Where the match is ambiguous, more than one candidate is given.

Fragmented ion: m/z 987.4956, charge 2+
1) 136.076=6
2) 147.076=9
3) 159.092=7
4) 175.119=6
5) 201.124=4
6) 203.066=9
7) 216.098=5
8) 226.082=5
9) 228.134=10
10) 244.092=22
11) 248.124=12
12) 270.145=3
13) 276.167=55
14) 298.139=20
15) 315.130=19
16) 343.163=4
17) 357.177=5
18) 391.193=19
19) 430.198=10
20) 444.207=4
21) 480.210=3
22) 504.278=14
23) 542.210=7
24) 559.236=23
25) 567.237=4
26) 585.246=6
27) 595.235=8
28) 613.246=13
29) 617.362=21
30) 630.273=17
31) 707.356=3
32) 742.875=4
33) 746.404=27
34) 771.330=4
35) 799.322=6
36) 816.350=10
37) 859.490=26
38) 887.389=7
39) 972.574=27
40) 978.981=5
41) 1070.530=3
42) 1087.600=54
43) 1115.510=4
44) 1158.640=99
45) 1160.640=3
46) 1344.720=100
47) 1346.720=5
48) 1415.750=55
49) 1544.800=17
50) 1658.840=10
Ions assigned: {"y1": 175.119, "y2": 276.167, "y3": 391.193, "y4": 504.278, "y5": 617.362, "y6": 746.404, "y7": 859.490, "y8": 972.574, "y9": 1087.600, "y10": 1158.640, "y11": 1344.720, "y12": 1415.750, "y13": 1544.800, "y14": 1658.840, "b2": 203.066, "b4": 430.198, "b5": 559.236, "b6": 630.273, "b7": 816.350, "b8": 887.389, "b10": 1115.510, "b3-H2O": 298.139, "b5-NH3": 542.210, "b6-NH3": 613.246, "b7-NH3": 799.322, "precursor-NH3²⁺": 978.981, "int. SL": 201.124, "int. NE-CO": 216.098, "int. NE-H2O": 226.082, "int. LN": 228.134, "int. NE": 244.092, "int. NEA": 315.130, "int. LNE": 357.177, "int. SLNE": 444.207, "imm(W)": 159.092}
Proposed peptides:
1) DSLNEAWADLLELLDTR 99%
Modified residues: none
Formula: C86H136N22O31
Precursor mass error: +1.2 ppm
Backbone bonds with an ion: 15 of 16
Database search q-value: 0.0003
Protein match: Spectrin beta chain (Sptbn2, Q68FG2)
Protein's organism: Mus musculus
Neutral mass: 1972.977 Da
Order not shown by the fragments: D1-S2

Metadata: The sample derives from Mus musculus. Conditions of this sample: material: brain. Protein cleavage by trypsin. Tandem mass spectra were obtained on Q Exactive.